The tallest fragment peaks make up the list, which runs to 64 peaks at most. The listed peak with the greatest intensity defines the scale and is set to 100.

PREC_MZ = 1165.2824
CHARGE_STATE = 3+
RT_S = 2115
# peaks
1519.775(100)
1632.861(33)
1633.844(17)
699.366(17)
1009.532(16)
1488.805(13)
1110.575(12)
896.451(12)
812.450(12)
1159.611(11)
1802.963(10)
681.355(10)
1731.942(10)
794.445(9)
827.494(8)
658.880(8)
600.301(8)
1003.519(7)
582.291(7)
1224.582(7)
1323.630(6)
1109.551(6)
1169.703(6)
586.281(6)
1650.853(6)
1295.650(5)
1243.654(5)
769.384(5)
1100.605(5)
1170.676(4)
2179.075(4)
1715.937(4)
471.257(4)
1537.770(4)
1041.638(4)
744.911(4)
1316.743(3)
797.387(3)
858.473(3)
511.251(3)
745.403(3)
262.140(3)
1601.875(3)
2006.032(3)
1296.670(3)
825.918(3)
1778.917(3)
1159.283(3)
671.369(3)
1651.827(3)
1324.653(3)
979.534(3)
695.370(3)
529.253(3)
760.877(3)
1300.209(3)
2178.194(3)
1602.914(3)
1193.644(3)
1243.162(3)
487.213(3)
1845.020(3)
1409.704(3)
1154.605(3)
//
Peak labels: 262.140 y2; 827.494 y8; 1041.638 y10; 1169.703 y12; 1316.743 y13; 658.880 y13^2+; 1488.805 y15; 744.911 y15^2+; 1601.875 y16; 1715.937 y17; 858.473 y17^2+; 1243.162 y24^2+; 797.387 b7; 896.451 b8; 1009.532 b9; 1110.575 b10; 1295.650 b12; 1409.704 b13; 1537.770 b14; 769.384 b14^2+; 1650.853 b15; 825.918 b15^2+; 1778.917 b16; 2006.032 b18; 1003.519 b18^2+; 1519.775 b14-H2O; 760.877 b14-NH3^2+; 1632.861 b15-H2O; 1633.844 b15-NH3; 1159.283 precursor-H2O^3+; 1159.611 precursor-NH3^3+; 1243.654 y24^2+ 13C
Candidate sequences:
* [Gln->pyro-Glu]-QIREEGTVITGQNQLQNLGDFGATLGGPILKDK - 0.99
Theoretical neutral mass: 3492.8213 Da
Precursor error: +1.2 ppm
Explained intensity: 65%
Cleavages seen: 16 of 32
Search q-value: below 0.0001
Precursor neutral mass: 3492.825 Da

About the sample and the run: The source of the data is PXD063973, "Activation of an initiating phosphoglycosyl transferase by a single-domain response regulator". The biological material was derived from Myxococcus xanthus DK 1622. Recorded for this sample: strain: DK1622 background; material: cells. For digestion, trypsin was used. The fragmentation method was HCD, and the measurements were made on Orbitrap Exploris 480.